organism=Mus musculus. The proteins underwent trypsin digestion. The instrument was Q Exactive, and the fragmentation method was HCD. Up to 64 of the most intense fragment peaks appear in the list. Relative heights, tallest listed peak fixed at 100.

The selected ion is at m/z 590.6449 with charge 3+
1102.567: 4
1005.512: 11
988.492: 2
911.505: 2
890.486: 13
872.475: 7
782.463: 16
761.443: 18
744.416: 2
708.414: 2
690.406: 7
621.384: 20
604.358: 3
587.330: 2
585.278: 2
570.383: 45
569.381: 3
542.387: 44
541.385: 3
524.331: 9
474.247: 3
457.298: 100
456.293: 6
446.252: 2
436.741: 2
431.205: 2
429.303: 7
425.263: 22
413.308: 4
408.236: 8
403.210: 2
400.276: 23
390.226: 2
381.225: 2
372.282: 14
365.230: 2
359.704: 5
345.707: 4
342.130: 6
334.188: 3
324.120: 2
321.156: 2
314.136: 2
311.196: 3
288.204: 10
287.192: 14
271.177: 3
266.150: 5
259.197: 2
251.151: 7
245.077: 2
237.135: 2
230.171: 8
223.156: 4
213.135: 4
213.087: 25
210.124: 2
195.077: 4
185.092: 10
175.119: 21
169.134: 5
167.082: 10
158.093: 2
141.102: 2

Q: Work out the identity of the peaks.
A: 175.119 (y1+ +R), 288.204 (y2+ +L), 425.263 (y3+ +H), 213.135 (y3++), 524.331 (y4+ +V), 621.384 (y5+ +P), 311.196 (y5++), 287.192 (b1+ +[+229.1629]-G), 400.276 (b2+ +L), 457.298 (b3+ +G), 570.383 (b4+ +L), 782.463 (b6+ +PD), 911.505 (b7+ +E), 158.093 (y1-NH3+), 271.177 (y2-NH3+), 408.236 (y3-NH3+), 604.358 (y5-NH3+), 690.406 (y6-H3PO4+), 345.707 (y6-H3PO4++), 761.443 (y7-H3PO4+), 381.225 (y7-H3PO4++), 890.486 (y8-H3PO4+), 1005.512 (y9-H3PO4+), 1102.567 (y10-H3PO4+), 259.197 (a1+), 372.282 (a2+), 429.303 (a3+), 542.387 (a4+), 185.092 (internal-PD-CO), 213.087 (internal-PD), 223.156 (internal-HL-CO), 237.135 (internal-VH), 245.077 (internal-DE), 251.151 (internal-HL), 324.120 (internal-PDE-H2O), 334.188 (internal-PVH), 342.130 (internal-PDE), 230.171 (cleaved tag)

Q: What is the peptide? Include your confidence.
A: [+229.1629]-GLGLPDEAS[+79.9663]PVHLR
Probability correct: 0.99
Lower-ranked matches: n/a

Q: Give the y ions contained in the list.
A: y1, y2, y3, y4 and y5.